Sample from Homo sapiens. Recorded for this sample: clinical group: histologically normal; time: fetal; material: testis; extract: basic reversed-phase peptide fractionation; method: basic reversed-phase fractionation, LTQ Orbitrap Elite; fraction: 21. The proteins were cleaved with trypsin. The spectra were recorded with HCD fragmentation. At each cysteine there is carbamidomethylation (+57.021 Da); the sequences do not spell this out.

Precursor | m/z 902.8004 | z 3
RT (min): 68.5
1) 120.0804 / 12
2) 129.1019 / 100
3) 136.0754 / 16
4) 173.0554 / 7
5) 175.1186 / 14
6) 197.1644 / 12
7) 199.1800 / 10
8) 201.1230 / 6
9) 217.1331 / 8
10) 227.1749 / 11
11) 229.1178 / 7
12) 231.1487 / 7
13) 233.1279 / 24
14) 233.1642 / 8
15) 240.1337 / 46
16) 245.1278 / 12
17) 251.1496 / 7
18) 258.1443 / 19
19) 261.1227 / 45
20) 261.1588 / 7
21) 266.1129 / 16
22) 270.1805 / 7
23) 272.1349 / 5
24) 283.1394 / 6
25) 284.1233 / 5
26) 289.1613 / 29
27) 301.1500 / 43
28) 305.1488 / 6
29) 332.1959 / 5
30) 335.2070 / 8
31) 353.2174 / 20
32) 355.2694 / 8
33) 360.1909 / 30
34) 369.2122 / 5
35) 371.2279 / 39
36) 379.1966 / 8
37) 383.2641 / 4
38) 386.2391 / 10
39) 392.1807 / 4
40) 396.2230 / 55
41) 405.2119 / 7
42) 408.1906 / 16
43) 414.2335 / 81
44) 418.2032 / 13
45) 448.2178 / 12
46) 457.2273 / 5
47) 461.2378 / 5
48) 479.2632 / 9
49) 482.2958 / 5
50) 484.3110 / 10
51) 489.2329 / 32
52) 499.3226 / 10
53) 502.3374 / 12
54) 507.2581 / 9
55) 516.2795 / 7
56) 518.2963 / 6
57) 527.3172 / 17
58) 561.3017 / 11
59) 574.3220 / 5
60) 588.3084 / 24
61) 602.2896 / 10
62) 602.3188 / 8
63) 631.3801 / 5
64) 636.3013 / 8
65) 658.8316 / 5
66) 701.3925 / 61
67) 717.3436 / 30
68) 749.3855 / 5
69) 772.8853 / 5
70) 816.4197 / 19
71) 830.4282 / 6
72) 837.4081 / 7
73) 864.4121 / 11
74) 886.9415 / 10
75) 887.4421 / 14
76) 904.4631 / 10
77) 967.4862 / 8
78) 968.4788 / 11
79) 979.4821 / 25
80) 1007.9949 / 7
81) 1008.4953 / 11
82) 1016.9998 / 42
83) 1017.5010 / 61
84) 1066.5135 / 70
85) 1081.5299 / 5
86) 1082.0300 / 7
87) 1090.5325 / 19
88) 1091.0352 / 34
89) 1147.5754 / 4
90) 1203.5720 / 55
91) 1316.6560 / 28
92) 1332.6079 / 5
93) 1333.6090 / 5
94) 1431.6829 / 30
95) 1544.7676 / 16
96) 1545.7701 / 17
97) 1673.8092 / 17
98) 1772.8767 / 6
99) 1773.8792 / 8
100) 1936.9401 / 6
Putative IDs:
1. (carb)-EKLIFPYVELDLHSYDLGIENR (98%)
Modifications: carbamylation on the N-terminus | Calculated mass: 2705.3701 Da | Intensity explained: 74% | Cleavages seen: 20 of 21 | Order taken from the database: G18-I19
Annotation: y1 (175.1186), y2 (289.1613), y3 (418.2032), y5 (588.3084), y6 (701.3925), y7 (816.4197), y8 (979.4821), y9 (1066.5135), y10 (1203.5720), y10++ (602.2896), y11 (1316.6560), y11++ (658.8316), y12 (1431.6829), y13 (1544.7676), y13++ (772.8853), y14 (1673.8092), y14++ (837.4081), y15 (1772.8767), y15++ (886.9415), y16++ (968.4788), y17++ (1016.9998), y18++ (1090.5325), b1 (173.0554), b2 (301.1500), b3 (414.2335), b4 (527.3172), y2-NH3 (272.1349), y17-H2O++ (1007.9949), y17-NH3++ (1008.4953), y18-H2O++ (1081.5299), y18-NH3++ (1082.0300), b2-H2O (283.1394), b2-NH3 (284.1233), b3-H2O (396.2230), a3 (386.2391), a4 (499.3226), LI-CO internal (199.1800), VE-CO internal (201.1230), FP-CO internal (217.1331), LI internal (227.1749), VE internal (229.1178), PY-CO internal (233.1279), IF-CO internal (233.1642), FP internal (245.1278), LH internal (251.1496), PY internal (261.1227), IF internal (261.1588), KLI internal (355.2694), PYV internal (360.1909), YVE internal (392.1807), FPY internal (408.1906), VELD internal (457.2273), LDLH internal (479.2632), PYVE internal (489.2329), KLIF internal (502.3374), FPYV internal (507.2581), PYVEL internal (602.3188), PYVELD internal (717.3436), imm. F (120.0804), imm. Y (136.0754), y15++ isotope (887.4421), y17++ isotope (1017.5010), y18++ isotope (1091.0352), y13 isotope (1545.7701), y15 isotope (1773.8792)